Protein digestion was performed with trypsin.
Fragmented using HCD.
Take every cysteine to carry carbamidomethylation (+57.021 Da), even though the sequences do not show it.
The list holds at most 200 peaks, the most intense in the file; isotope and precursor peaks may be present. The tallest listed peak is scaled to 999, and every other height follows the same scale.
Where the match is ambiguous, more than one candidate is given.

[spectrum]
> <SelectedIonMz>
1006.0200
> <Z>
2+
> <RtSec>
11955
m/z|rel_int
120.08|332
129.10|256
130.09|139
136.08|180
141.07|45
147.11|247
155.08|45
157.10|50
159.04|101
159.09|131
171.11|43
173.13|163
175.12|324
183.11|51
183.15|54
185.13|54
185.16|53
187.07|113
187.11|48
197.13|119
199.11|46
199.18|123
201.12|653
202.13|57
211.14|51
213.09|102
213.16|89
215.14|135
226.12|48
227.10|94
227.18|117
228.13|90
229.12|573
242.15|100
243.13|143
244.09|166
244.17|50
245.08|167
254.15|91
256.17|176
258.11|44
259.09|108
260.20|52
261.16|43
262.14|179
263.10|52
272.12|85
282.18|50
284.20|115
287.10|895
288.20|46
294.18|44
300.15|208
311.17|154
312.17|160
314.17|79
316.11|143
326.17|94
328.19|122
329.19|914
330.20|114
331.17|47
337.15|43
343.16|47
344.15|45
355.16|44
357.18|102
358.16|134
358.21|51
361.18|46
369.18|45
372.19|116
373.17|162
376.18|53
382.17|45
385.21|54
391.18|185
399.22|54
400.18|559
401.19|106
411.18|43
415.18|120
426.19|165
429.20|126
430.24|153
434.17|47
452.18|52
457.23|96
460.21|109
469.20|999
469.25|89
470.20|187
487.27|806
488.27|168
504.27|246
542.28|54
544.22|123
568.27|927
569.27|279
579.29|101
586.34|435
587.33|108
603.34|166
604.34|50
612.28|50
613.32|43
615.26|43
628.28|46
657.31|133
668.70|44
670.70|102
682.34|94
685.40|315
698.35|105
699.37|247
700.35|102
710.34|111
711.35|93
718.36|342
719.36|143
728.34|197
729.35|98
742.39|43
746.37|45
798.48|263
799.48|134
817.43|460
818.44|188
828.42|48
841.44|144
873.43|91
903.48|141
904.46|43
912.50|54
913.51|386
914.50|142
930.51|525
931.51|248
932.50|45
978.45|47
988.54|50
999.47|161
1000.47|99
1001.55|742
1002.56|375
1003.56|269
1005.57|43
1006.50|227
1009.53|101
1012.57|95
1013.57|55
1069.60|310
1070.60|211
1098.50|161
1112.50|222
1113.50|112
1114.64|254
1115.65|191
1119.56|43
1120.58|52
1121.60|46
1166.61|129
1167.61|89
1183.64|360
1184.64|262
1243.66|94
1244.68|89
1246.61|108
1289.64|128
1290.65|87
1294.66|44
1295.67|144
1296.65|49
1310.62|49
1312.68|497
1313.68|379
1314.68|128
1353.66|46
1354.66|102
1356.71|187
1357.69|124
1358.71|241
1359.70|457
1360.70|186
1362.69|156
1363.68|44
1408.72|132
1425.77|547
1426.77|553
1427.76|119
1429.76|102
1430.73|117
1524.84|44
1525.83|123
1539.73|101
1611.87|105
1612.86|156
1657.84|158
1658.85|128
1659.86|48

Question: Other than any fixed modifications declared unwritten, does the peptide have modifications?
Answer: Yes. Present: carbamylation on the N-terminus.

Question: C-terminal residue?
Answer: Arginine, written R.

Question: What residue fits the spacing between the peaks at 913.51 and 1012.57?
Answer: Peak-to-peak difference 99.06; matches valine (V), residue mass 99.07.

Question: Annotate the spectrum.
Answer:
- y1, 175.12
- y3, 329.19
- y4, 430.24
- y5, 487.27
- y7, 685.40
- y8, 798.48
- y9, 913.51
- y10, 1012.57
- y11, 1069.60
- y12, 1183.64
- y13, 1312.68
- y14, 1425.77
- y15, 1524.84
- y16, 1611.87
- b1, 159.04
- b2, 287.10
- b3, 400.18
- b6, 699.37
- b7, 828.42
- b9, 999.47
- y3-NH3, 312.17
- y5-H2O, 469.25
- y12-NH3, 1166.61
- y13-H2O, 1294.66
- y13-NH3, 1295.67
- b3-H2O, 382.17
- b4-H2O, 469.20
- b5-H2O, 568.27
- b6-NH3, 682.34
- a3, 372.19
- internal-GV-CO, 129.10
- internal-PG, 155.08
- internal-GV, 157.10
- internal-TP-CO, 171.11
- internal-LS-CO, 173.13
- internal-LS-H2O, 183.11
- internal-VL-CO, 185.16
- internal-SV, 187.11
- internal-TP, 199.11
- internal-LS, 201.12
- internal-VL, 213.16
- internal-LE-CO, 215.14
- internal-DI, 229.12
- internal-QL, 242.15
- internal-LE, 243.13
- internal-EN, 244.09
- internal-VVG, 256.17
- internal-GVD, 272.12
- internal-VDI, 328.19
- internal-LEN, 357.18
- internal-GVDI, 385.21
- internal-LS isotope, 202.13
- y3 isotope, 330.20
- b3 isotope, 401.19
- b4-H2O isotope, 470.20
- y5 isotope, 488.27
- b5-H2O isotope, 569.27
- y8 isotope, 799.48
- y10 isotope, 1013.57
- y11 isotope, 1070.60
- y12-NH3 isotope, 1167.61
- y12 isotope, 1184.64
- y13 isotope, 1313.68
- y13 2nd isotope, 1314.68
- y14 isotope, 1426.77
- y14 2nd isotope, 1427.76
- y16 isotope, 1612.86

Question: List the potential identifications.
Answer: (+43.01)-DQLSVLENGVDIVVGTPGR (99%)

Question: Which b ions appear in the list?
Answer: b1, b2, b3, b6, b7 and b9.

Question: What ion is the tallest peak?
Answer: The peak at m/z 469.20 is b4-H2O: the first 4 residues (DQLS), charge 1+ after loss of water.

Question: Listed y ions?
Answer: y1, y3, y4, y5, y7, y8, y9, y10, y11, y12, y13, y14, y15 and y16.